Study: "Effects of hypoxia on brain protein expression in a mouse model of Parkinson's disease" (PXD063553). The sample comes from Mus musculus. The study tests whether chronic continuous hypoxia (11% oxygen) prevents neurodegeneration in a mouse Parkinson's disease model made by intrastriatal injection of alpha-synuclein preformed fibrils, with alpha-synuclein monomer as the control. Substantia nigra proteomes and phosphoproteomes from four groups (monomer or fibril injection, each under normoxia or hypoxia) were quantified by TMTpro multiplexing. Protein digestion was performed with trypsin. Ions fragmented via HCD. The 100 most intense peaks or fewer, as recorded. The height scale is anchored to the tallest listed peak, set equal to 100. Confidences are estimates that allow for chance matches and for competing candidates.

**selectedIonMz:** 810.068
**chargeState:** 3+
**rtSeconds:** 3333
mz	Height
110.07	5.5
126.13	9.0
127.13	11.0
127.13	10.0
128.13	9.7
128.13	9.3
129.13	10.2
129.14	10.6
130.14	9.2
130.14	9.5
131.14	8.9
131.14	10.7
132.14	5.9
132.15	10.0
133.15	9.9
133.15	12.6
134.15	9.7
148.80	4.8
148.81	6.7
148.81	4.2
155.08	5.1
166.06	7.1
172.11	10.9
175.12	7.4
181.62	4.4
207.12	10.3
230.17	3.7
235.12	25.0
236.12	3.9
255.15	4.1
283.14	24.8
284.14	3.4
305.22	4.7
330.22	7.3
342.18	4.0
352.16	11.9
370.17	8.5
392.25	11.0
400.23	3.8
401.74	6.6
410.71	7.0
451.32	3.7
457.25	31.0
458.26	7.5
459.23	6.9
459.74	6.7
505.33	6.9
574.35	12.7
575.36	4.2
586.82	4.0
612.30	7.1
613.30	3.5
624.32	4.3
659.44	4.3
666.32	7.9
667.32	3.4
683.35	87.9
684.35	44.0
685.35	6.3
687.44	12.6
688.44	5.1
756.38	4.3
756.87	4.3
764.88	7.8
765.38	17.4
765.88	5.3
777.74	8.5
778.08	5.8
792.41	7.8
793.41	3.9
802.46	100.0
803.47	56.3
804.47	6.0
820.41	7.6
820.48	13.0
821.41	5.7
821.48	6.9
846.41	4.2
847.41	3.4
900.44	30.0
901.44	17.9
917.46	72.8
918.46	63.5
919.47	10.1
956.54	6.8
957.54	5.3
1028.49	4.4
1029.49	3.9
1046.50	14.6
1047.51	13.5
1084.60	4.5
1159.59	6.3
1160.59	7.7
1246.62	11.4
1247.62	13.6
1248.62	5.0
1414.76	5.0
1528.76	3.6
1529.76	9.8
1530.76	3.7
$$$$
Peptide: [+304.2071]-SLS[+79.9663]LDPGQSLEPHPEGPQR
Probability correct: 99%
Share of listed intensity explained: 84%
Bond coverage: 12 of 18
Species: Mus musculus
Annotation:
- 802.46: b5-H3PO4
- 683.35: y6
- 917.46: y8
- 918.46: y8 isotope
- 803.47: b5-H3PO4 isotope
- 684.35: y6 isotope
- 457.25: y4
- 900.44: b5
- 235.12: int PH
- 283.14: int PGQ
- 901.44: b5 isotope
- 1046.50: y9
- 1247.62: y11 isotope
- 1047.51: y9 isotope
- 574.35: b3-H3PO4
- 133.15: reporter
- 687.44: b4-H3PO4
- 1246.62: y11
- 392.25: b1
- 127.13: reporter
- 131.14: reporter
- 129.14: reporter
- 207.12: int PH-CO
- 129.13: reporter
- 919.47: y8 2nd isotope
- 132.15: reporter
- 127.13: reporter
- 133.15: reporter
- 128.13: reporter
- 134.15: reporter
- 130.14: reporter
- 128.13: reporter
- 130.14: reporter
- 126.13: reporter
- 131.14: reporter
- 370.17: int PGQS
- 666.32: y6-NH3
- 764.88: y14 2+
- 1160.59: y10 isotope
- 820.41: y7
- 458.26: y4 isotope
- 175.12: y1
- 612.30: int PGQSLE
- 410.71: y7 2+
- 505.33: b2
- 459.23: y8 2+
- 956.54: b7-H3PO4
- 459.74: y8 2+ isotope
- 1159.59: y10
- 685.35: y6 2nd isotope
- 804.47: b5-H3PO4 2nd isotope
- 132.14: reporter
- 821.41: y7 isotope
- 110.07: immonium H
- 957.54: b7-H3PO4 isotope
- 155.08: int PG
- 688.44: b4-H3PO4 isotope
- 1248.62: y11 2nd isotope
- 305.22: whole tag
- 1084.60: b8-H3PO4
- 1028.49: y9-H2O
- 575.36: b3-H3PO4 isotope
- 342.18: y6 2+
- 236.12: int PH isotope
- 1029.49: y9-H2O isotope
- 400.23: y3
- 1528.76: y14
- 613.30: int PGQSLE isotope
- 667.32: y6-NH3 isotope
- 284.14: int PGQ isotope